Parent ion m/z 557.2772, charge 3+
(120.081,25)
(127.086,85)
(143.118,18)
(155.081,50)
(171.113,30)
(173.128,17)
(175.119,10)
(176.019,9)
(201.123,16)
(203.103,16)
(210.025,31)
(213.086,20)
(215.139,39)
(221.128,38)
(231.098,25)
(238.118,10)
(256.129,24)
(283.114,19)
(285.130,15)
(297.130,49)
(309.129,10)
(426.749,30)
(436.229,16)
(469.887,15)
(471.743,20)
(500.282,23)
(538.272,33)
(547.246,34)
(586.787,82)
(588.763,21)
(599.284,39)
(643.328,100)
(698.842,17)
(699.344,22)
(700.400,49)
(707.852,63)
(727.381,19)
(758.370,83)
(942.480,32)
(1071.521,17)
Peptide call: GPTELTESQKYNFR [99%]
Chemical formula: C73H112N20O25
Mass error: -0.6 ppm
Matched intensity: 67%
Cleavages seen: 10 of 13
Order taken from the database: T6-E7, S8-Q9, N12-F13
Peak annotations:
643.328  y10++
127.086  a2+
758.370  y12++
586.787  y9++
707.852  y11++
155.081  b2+
215.139  int. LT
599.284  y4+
538.272  y13+++
942.480  y7+
231.098  int. TE
120.081  Imm-F
256.129  b3+
699.344  y11-NH3++
213.086  int. TE-H2O
471.743  y7++
727.381  y5+
698.842  y11-H2O++
1071.521  b10+
203.103  int. TE-CO
436.229  y3+
175.119  y1+
238.118  b3-H2O+

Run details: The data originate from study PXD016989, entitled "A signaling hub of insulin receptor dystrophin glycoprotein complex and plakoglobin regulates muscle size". This sample is of Mus musculus origin. The sample: extract: anion exchange (Resource Q) protein complex fraction, SDS-PAGE lane in-gel digest. Proteins were digested with trypsin. These are HCD spectra acquired on Q Exactive.